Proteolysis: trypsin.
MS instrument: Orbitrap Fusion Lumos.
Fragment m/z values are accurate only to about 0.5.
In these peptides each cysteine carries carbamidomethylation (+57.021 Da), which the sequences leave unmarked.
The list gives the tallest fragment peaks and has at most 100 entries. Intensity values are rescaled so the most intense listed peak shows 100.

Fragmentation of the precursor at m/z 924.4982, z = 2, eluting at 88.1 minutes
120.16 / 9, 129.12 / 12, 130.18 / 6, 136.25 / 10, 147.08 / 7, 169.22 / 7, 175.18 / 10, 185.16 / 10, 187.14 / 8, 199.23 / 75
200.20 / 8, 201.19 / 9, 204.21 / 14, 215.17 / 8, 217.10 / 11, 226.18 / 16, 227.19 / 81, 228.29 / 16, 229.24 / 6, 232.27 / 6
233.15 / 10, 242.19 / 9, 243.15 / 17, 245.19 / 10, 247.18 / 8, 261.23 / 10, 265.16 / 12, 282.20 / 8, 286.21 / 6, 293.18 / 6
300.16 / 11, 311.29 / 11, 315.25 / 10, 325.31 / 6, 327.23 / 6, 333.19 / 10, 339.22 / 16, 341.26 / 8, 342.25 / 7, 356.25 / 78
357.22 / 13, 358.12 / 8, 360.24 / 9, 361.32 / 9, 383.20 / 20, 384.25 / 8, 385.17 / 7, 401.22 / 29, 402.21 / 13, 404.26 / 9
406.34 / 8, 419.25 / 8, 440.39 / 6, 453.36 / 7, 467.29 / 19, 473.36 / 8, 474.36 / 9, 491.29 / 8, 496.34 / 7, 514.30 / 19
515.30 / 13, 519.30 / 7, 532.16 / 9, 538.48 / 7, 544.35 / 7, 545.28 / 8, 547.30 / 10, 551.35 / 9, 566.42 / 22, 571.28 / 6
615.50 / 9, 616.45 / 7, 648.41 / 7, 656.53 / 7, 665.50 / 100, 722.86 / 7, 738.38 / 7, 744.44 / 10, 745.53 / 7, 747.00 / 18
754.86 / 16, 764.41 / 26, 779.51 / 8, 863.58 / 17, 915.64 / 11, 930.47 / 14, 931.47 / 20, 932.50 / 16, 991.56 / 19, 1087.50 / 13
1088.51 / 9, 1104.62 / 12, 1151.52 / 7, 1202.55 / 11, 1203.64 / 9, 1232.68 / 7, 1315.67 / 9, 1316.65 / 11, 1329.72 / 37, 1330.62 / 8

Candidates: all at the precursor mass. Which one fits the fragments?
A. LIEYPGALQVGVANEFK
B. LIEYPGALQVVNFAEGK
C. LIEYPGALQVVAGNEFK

Answer: B

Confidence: 99%
Peaks accounted for: 147.08 -> y1 +K; 204.21 -> y2 +G; 333.19 -> y3 +E; 404.26 -> y4 +A; 551.35 -> y5 +F; 764.41 -> y7 +VN; 863.58 -> y8 +V; 991.56 -> y9 +Q; 496.34 -> y9^2+; 1104.62 -> y10 +L; 1232.68 -> y12 +GA; 1329.72 -> y13 +P; 747.00 -> y14^2+ +Y; 227.19 -> b2 +LI; 356.25 -> b3 +E; 519.30 -> b4 +Y; 744.44 -> b7 +PGA; 129.12 -> y1-18; 187.14 -> y2-17; 315.25 -> y3-18; 648.41 -> y6-17; 199.23 -> a2; 491.29 -> a4; 665.50 -> y6 or y13^2+; 915.64 -> prec-18^2+; 120.16 -> immonium F; 136.25 -> immonium Y; 357.22 -> b3 isotope; 1330.62 -> y13 isotope